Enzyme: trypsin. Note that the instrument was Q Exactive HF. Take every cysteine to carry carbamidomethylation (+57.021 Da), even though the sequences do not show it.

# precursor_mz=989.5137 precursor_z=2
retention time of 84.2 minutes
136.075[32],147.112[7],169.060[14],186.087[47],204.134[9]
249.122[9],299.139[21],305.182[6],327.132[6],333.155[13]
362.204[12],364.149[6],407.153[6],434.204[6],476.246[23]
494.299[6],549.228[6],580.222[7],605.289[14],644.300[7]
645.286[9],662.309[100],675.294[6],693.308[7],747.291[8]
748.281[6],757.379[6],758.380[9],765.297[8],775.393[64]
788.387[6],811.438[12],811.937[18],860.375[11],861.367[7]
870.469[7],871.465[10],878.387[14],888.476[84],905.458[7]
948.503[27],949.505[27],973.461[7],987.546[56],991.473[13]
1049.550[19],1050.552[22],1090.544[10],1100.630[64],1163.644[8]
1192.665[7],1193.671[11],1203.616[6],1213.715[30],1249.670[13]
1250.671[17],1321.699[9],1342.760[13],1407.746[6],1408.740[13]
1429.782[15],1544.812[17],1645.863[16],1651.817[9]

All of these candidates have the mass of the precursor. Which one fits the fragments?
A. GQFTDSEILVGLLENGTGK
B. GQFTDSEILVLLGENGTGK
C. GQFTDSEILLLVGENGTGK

(B)
Match counts for b and y ions: 22 for A, 25 for B and 21 for C.

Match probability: 99%
Fragment matches:
- y7, 662.31
- y9, 888.48
- y8, 775.39
- y11, 1100.63
- y10, 987.55
- b2, 186.09
- y12, 1213.72
- y5, 476.25
- y15, 1544.81
- y16, 1645.86
- y14, 1429.78
- b2-NH3, 169.06
- b8, 878.39
- y6, 605.29
- b9, 991.47
- b3, 333.16
- y13, 1342.76
- y4, 362.20
- b8-H2O, 860.38
- b10, 1090.54
- FT internal, 249.12
- y7-NH3, 645.29
- y2, 204.13
- b7, 765.30
- b7-H2O, 747.29
- y9-H2O, 870.47
- y1, 147.11
- b9-H2O, 973.46
- y7-H2O, 644.30
- b8-NH3, 861.37
- b4, 434.20
- b11, 1203.62
- FTD internal, 364.15
- y3, 305.18
- b5, 549.23
- y8-H2O, 757.38
- b7-NH3, 748.28
Apparently also in the isolation window: YYGGESASITPLEDLFSK, charge 2, m/z 988.98; its peaks: b2 327.13, y4 494.30, y8 948.50, y9 1049.55, y11 1249.67